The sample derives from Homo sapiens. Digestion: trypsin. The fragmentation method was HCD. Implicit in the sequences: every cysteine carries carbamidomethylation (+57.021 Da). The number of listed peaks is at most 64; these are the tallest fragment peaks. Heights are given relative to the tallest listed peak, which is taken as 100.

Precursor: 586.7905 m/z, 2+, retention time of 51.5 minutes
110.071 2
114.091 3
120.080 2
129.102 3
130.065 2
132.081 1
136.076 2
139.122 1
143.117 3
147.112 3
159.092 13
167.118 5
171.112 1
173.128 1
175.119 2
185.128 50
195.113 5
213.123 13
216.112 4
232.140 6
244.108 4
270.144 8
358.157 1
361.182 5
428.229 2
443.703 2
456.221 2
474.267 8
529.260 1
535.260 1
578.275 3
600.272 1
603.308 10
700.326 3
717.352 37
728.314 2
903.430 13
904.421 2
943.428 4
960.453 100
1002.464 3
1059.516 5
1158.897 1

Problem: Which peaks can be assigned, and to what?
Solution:
  175.119 y1 +R
  232.140 y2 +G
  361.182 y3 +E
  474.267 y4 +L
  603.308 y5 +E
  717.352 y6 +N
  903.430 y7 +W
  960.453 y8 +G
  1059.516 y9 +V
  213.123 b2 +[+42.0106]-AV
  270.144 b3 +G
  456.221 b4 +W
  700.326 y6-17
  443.703 y7-17^2+
  943.428 y8-17
  195.113 b2-18
  185.128 a2
  428.229 a4
  578.275 parent-17^2+
  216.112 int. GW-28
  244.108 int. GW
  159.092 imm. W

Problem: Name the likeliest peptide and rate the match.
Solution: [+42.0106]-AVGWNELEGR
Confidence in the match: very high